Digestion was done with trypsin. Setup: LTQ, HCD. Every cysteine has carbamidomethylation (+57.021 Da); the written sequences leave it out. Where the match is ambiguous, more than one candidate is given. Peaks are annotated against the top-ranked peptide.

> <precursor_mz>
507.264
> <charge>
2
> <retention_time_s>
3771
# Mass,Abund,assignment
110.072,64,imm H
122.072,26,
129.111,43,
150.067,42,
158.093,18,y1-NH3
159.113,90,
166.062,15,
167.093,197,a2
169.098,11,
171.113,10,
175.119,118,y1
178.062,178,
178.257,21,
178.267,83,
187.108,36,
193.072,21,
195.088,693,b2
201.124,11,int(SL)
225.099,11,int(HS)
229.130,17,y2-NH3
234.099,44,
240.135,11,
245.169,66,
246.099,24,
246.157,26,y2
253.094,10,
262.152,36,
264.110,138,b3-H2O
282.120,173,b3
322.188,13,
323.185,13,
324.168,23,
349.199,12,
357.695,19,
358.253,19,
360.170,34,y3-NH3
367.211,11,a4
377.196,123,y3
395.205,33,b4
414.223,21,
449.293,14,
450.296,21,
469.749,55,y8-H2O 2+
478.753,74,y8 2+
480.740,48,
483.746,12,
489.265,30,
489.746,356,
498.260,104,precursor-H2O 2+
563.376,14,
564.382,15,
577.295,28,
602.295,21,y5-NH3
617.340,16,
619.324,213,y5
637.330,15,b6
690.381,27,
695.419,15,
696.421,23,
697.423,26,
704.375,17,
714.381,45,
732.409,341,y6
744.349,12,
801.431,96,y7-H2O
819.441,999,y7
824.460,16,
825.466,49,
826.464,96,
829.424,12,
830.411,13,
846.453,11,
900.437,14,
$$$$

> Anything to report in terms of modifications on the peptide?
No, nothing to report.

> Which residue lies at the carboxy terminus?
R, that is, arginine.

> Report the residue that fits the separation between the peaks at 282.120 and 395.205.
The peaks are 113.085 apart, matching leucine or isoleucine (L/I) with residue mass 113.084.

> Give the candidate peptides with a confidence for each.
1. GHSLLEMAR	99%

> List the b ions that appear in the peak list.
b2, b3, b4 and b6.

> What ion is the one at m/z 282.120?
The annotation at m/z 282.120 is b3, which stands for the first 3 residues (GHS), charge 1+.

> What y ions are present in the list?
y1, y2, y3, y5, y6, y7 and y8.